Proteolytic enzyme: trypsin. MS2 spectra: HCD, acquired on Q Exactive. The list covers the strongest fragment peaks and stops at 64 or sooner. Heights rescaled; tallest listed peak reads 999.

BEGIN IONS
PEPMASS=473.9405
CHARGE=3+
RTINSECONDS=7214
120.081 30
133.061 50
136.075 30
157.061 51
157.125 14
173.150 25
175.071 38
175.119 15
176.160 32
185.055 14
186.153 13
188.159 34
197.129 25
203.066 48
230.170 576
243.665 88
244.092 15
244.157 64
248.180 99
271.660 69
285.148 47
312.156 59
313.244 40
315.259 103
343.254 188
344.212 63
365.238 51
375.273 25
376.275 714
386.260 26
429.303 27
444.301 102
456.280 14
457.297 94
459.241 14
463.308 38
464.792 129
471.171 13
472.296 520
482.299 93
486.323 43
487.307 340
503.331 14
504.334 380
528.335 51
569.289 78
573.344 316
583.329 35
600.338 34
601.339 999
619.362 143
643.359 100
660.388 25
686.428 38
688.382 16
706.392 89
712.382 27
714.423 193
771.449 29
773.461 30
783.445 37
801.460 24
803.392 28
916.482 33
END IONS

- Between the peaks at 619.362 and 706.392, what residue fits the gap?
  The residue mass of serine (S) is 87.032, which matches the gap of 87.030.

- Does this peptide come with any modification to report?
  Yes - a TMT 6/10/11-plex tag on the N-terminus and a TMT 6/10/11-plex tag on K8.

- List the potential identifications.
  [+229.1629]-LEELSDQK[+229.1629], 0.99

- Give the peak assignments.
  b3 (601.339), y1 (376.275), intact tag (230.170), b2 (472.296), y2 (504.334), y2-NH3 (487.307), a3 (573.344), b4 (714.423), b1 (343.254), y3 (619.362), a1 (315.259), a2 (444.301), y4 (706.392), y2-NH3^2+ (244.157), SD internal (203.066), y2-H2O (486.323), a4 (686.428), SD-CO internal (175.071), b5-H2O (783.445), b3-H2O (583.329), b6 (916.482), a5 (773.461), b5 (801.460), y4-H2O (688.382), DQ internal (244.092), SD-H2O internal (185.055)

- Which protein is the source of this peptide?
  Inositol 1,4,5-trisphosphate-gated calcium channel ITPR3 (ITPR3, Q14573), residues 538 to 545.

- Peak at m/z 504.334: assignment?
  The peak at m/z 504.334 comes from y2, that is, the last 2 residues (QK), charge 1+.